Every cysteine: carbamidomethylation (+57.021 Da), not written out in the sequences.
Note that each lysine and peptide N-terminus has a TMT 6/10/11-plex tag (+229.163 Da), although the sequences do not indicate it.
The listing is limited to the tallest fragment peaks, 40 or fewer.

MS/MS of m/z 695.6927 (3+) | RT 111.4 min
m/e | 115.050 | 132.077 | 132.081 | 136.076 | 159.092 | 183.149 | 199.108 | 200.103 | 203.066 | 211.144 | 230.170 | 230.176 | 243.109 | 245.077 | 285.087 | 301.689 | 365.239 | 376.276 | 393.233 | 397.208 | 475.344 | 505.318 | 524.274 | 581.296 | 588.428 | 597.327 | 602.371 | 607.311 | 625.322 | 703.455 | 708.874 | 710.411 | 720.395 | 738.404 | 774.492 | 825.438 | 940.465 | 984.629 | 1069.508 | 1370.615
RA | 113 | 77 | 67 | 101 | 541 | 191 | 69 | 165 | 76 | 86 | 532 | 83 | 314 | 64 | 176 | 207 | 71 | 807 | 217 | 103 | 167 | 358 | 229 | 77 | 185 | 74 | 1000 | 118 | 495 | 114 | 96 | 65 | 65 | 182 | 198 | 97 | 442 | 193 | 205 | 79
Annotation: 602.371 = y3, 376.276 = y1, 159.092 = imm. W, 230.170 = cleaved tag, 625.322 = b3, 940.465 = b6, 505.318 = y2, 524.274 = b2, 393.233 = b1, 301.689 = y3 2+, 1069.508 = b7, 183.149 = internal IP-CO, 738.404 = b4, 607.311 = b3-H2O, 136.076 = imm. Y, 825.438 = b5, 211.144 = internal IP, 1370.615 = b9, 203.066 = internal SD, 597.327 = a3, 365.239 = a1, 720.395 = b4-H2O, 710.411 = a4, 245.077 = internal DE
Best hit: YMTISDEWDIPEK
Match confidence: 0.99
Mods: only the fixed ones | Chemical formula: C89[13C]8H147N17[15N]2O29S | Intensity explained: 74% | Bonds covered: 11 of 12 | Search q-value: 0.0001 | Protein match: Eukaryotic translation initiation factor 3 subunit B (EIF3B, P55884) | Protein's organism: Homo sapiens | Observed mass: 2084.056 Da | Stretches of unproven order: W8-D9

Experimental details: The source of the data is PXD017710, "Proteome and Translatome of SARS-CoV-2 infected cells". Sampled organism(s): Homo sapiens. Sample conditions: run type: fraction series; material: cells; fraction: 3. Enzyme: trypsin. Data were collected with HCD fragmentation on Q Exactive HF.